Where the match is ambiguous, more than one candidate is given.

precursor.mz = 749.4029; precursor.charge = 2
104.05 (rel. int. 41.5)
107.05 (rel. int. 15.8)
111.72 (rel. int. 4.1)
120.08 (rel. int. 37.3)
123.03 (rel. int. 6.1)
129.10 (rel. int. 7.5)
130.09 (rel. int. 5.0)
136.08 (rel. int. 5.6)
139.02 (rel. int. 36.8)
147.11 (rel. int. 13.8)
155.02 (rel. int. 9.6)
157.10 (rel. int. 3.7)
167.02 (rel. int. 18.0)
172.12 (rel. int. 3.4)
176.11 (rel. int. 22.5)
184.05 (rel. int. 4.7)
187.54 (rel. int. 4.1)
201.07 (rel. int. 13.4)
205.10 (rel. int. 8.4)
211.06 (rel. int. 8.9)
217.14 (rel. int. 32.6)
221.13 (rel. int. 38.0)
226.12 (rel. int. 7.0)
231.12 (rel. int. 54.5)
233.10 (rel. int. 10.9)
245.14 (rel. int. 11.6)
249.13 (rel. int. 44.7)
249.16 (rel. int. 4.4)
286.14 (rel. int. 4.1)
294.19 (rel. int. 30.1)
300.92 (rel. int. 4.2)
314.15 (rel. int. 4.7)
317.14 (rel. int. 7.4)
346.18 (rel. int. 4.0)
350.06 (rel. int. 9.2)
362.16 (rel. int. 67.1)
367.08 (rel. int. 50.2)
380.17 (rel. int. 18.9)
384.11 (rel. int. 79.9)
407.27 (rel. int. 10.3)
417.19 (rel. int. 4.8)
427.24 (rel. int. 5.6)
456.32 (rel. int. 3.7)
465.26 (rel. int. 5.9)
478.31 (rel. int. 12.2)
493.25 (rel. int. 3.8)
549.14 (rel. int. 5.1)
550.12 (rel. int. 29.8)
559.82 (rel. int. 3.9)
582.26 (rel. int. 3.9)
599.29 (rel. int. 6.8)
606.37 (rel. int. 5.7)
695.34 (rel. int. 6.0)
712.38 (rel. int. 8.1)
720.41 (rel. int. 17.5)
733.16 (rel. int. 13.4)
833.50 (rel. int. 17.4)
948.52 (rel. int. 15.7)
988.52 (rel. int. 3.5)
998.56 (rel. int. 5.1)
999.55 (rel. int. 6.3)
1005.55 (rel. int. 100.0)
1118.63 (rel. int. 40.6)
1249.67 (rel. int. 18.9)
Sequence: FTMLGDLNQAIFK
Probability correct: 0.99
Alternative assignments: n/a
Mass error: +14.4 ppm
Neutral mass: 1496.791 Da
Matched peaks:
y1+: 147.11
y2+: 294.19
y3+: 407.27
y4+: 478.31
y5+: 606.37
y6+: 720.41
y7+: 833.50
y8+: 948.52
y9+: 1005.55
y10+: 1118.63
y10++: 559.82
y11+: 1249.67
b2+: 249.13
b3+: 380.17
b4+: 493.25
y1-H2O+: 129.10
y1-NH3+: 130.09
y9-NH3+: 988.52
b2-H2O+: 231.12
b3-H2O+: 362.16
a2+: 221.13
a4+: 465.26
internal-TM-CO: 205.10
internal-ML-CO: 217.14
internal-TM: 233.10
internal-ML: 245.14
internal-LGD: 286.14
internal-NQA: 314.15
internal-TML: 346.18
internal-MLGD: 417.19
immonium M: 104.05
immonium F: 120.08

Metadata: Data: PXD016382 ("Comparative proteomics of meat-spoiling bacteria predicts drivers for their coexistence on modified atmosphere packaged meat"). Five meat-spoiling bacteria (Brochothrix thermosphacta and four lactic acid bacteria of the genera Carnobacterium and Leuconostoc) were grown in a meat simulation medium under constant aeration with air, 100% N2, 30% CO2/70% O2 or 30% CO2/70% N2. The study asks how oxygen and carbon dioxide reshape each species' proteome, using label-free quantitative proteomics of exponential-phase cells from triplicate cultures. Sample conditions: material: bacterial cells; medium: meat simulation medium; time: exponential growth phase. Digestion of the proteins employed trypsin. The fragmentation method was HCD, and the measurements were made on Q Exactive HF-X.